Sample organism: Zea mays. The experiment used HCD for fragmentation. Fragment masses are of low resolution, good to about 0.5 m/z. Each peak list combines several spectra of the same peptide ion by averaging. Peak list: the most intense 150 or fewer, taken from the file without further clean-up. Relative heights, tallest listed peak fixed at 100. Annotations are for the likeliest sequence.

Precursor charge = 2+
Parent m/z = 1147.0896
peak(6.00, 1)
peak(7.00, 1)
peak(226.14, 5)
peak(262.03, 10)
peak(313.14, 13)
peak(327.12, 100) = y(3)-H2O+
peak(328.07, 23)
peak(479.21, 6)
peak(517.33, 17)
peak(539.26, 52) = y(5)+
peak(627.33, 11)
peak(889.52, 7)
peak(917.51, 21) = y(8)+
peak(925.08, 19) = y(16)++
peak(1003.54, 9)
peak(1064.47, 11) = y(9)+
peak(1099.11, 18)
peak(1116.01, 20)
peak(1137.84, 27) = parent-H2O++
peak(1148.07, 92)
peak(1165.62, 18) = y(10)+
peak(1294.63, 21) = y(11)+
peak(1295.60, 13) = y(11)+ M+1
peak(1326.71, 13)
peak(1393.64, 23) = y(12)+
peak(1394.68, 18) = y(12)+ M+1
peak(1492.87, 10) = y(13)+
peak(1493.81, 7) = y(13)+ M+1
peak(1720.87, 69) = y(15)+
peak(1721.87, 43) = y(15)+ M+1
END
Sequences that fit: {"M[+15.9949]VPTKPMVVETFSQYPPLGR": "90%"}
PTMs: oxidation on M1; Chemical formula: C104H165N25O29S2; Theoretical neutral mass: 2292.1646 Da; Share of listed intensity explained: 65%; Bond coverage: 9 of 19; Species: Zea mays